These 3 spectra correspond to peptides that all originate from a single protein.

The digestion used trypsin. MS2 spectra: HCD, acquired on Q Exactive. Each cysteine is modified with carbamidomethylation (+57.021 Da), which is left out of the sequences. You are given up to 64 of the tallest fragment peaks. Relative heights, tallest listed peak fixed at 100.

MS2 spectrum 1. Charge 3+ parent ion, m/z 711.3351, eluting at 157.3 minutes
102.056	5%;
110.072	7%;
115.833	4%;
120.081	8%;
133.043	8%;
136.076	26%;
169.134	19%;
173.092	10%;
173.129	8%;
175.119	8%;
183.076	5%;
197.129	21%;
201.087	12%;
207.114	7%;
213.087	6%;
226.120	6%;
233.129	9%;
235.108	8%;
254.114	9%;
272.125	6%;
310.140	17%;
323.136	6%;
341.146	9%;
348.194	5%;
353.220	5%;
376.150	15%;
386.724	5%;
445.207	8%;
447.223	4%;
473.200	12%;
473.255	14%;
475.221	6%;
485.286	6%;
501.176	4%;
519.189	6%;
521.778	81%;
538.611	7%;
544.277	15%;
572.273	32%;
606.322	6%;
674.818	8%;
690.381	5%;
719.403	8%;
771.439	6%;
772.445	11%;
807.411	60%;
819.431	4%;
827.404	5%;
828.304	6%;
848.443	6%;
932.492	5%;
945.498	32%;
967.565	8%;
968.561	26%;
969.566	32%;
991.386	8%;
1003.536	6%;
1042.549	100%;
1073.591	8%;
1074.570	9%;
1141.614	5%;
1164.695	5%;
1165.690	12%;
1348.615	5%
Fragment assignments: 102.056 is a1 | 110.072 is immonium H | 120.081 is immonium F | 133.043 is immonium C(cam) | 136.076 is immonium Y | 169.134 is int(VP-CO) | 173.092 is a2 | 175.119 is y1 | 183.076 is b2-H2O | 197.129 is int(VP) | 201.087 is b2 | 213.087 is int(PD) | 254.114 is b3-H2O | 272.125 is b3 | 310.140 is int(PPD) | 341.146 is b4-H2O | 376.150 is int(PDY) | 473.255 is y7 2+ | 475.221 is int(PDYV) | 501.176 is b5-H2O | 519.189 is b5 | 521.778 is y8 2+ | 572.273 is int(PPDYV) | 606.322 is y4 | 719.403 is y5 | 807.411 is y13 2+ | 848.443 is y6 | 945.498 is y7 | 991.386 is b9 | 1042.549 is y8 | 1141.614 is y9
Best candidate: EAASCPPDYVPPEIFHFR (confidence 0.99)

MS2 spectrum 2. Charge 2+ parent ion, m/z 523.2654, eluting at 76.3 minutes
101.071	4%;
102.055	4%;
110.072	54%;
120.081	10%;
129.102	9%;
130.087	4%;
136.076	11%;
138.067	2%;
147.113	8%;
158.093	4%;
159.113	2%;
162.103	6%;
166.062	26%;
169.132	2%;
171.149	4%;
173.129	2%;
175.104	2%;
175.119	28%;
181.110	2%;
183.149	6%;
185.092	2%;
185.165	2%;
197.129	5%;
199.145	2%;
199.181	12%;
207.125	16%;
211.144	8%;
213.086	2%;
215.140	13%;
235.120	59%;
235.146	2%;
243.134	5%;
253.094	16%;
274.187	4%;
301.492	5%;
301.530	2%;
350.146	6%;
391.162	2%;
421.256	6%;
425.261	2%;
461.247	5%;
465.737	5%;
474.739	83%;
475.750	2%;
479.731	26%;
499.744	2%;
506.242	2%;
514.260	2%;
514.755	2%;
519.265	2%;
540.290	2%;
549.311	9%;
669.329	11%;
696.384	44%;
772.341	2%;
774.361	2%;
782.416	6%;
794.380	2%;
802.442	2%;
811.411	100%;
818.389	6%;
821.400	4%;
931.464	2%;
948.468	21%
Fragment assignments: 101.071 is immonium Q | 110.072 is immonium H | 120.081 is immonium F | 158.093 is y1-NH3 | 175.119 is y1 | 207.125 is a2 | 235.120 is b2 | 253.094 is int(HD) | 274.187 is y2 | 350.146 is b3 | 391.162 is int(DFQ) | 421.256 is y3 | 465.737 is y7-H2O 2+ | 474.739 is y7 2+ | 514.260 is p-H2O 2+ | 514.755 is p-NH3 2+ | 549.311 is y4 | 696.384 is y5 | 772.341 is b6 | 794.380 is y6-NH3 | 811.411 is y6 | 948.468 is y7
Best candidate: PHDFQFVR (confidence 0.99)

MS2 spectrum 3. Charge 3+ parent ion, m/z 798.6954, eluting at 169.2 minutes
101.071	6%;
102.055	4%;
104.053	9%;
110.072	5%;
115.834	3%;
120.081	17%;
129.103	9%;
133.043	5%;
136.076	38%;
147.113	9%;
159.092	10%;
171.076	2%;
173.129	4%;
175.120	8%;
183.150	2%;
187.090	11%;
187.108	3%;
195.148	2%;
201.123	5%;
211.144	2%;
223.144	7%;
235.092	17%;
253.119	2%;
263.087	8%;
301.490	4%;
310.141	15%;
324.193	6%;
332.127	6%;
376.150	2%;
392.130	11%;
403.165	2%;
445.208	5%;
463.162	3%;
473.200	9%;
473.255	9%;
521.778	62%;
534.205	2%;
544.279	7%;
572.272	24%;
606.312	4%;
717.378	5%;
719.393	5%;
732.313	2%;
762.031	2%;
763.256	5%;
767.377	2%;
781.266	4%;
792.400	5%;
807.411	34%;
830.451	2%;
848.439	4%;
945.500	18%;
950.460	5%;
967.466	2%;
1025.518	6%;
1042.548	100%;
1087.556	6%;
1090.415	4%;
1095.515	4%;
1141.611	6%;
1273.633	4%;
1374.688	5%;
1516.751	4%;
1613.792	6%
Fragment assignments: 102.055 is immonium E | 104.053 is immonium M | 110.072 is immonium H | 120.081 is immonium F | 133.043 is immonium C(cam) | 136.076 is immonium Y | 175.120 is y1 | 235.092 is a2 | 263.087 is b2 | 310.141 is int(PPD) | 332.127 is int(MEA) | 376.150 is int(PDY) | 392.130 is b3 | 403.165 is int(MEAA) | 463.162 is b4 | 473.200 is int(PPDY) | 473.255 is y7 2+ | 521.778 is y8 2+ | 534.205 is b5 | 572.272 is int(PPDYV) | 606.312 is y4 | 719.393 is y5 | 763.256 is b7-H2O | 781.266 is b7 | 807.411 is y13 2+ | 848.439 is y6 | 945.500 is y7 | 1025.518 is y8-NH3 | 1042.548 is y8 | 1090.415 is b10 | 1141.611 is y9 | 1516.751 is y12 | 1613.792 is y13
Best candidate: MMEAASCPPDYVPPEIFHFR (confidence 0.99)

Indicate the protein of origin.
dipeptidyl-peptidase IV (DPP9, A0A3Q2U8J3, Gallus gallus).

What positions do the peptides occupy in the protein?
PHDFQFVR (80-87), MMEAASCPPDYVPPEIFHFR (663-682), EAASCPPDYVPPEIFHFR (665-682).

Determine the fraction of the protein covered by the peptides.
In residues: 28 of 931, or 3%.